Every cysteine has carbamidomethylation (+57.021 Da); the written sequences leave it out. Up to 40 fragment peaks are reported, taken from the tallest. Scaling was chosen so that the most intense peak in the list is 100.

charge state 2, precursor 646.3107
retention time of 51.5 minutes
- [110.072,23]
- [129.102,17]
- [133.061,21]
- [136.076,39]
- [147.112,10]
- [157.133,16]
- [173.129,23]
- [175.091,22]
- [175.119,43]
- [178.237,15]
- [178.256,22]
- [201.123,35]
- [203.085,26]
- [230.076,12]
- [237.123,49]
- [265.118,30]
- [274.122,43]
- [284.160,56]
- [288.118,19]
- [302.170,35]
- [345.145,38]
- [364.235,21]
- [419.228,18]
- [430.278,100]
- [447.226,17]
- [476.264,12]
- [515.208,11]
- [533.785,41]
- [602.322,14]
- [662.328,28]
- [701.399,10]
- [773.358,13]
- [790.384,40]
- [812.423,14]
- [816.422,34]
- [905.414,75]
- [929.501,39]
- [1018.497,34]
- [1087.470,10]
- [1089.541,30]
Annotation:
* 175.119 = y1
* 476.264 = y4
* 662.328 = y6
* 790.384 = y7
* 905.414 = y8
* 1018.497 = y9
* 1089.541 = y10
* 203.085 = b2
* 274.122 = b3
* 773.358 = y7-NH3
* 175.091 = a2
Peptide call: MAALDQGEAMVR (0.99)
Modifications: none | Molecular formula: C52H90N16O18S2 | Theoretical neutral mass: 1290.6060 Da | Precursor mass error: +0.6 ppm | Observed mass: 1290.607 Da | Order taken from the database: M1-A2, G7-E8, A9-V11

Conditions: In terms of species, the sample is from Moorella thermoacetica ATCC 39073. The sample: strain: ATCC 39073. Protein cleavage by trypsin. The instrument in this experiment was Orbitrap Fusion Lumos; ions were fragmented by HCD.